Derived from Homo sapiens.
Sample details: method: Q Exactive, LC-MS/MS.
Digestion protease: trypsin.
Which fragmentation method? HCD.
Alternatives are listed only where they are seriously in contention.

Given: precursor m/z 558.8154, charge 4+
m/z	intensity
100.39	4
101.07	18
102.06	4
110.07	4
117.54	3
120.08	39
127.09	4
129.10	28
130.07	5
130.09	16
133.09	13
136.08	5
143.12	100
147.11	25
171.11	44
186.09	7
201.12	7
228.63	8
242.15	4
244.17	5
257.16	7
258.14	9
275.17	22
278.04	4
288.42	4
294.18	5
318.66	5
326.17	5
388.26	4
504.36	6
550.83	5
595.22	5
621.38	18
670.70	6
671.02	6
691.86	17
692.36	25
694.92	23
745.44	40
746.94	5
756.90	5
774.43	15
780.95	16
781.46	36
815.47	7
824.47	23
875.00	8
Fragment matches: 147.11 -> y1 +K, 275.17 -> y2 +Q, 388.26 -> y3 +I, 774.43 -> y7, 621.38 -> y11(2+), 694.92 -> y12(2+) +F, 745.44 -> y13(2+) +T, 780.95 -> y14(2+) +A, 824.47 -> y15(2+) +S, 875.00 -> y16(2+) +T, 171.11 -> b2 +AV, 242.15 -> b3 +A, 129.10 -> y1-18, 130.09 -> y1-17, 257.16 -> y2-18, 258.14 -> y2-17, 815.47 -> y15-18(2+), 143.12 -> a2, 186.09 -> internal AN, 101.07 -> imm. Q, 102.06 -> imm. E, 120.08 -> imm. F
Candidates:
1) AVANQTSATFLRVVGSELIQK (confident)
Modifications: none
Elemental formula: C98H166N28O31
Precursor mass error: +2.3 ppm
Taxon: Homo sapiens
Order taken from the database: A1-V2, N4-Q5, L11-V14, G15-L18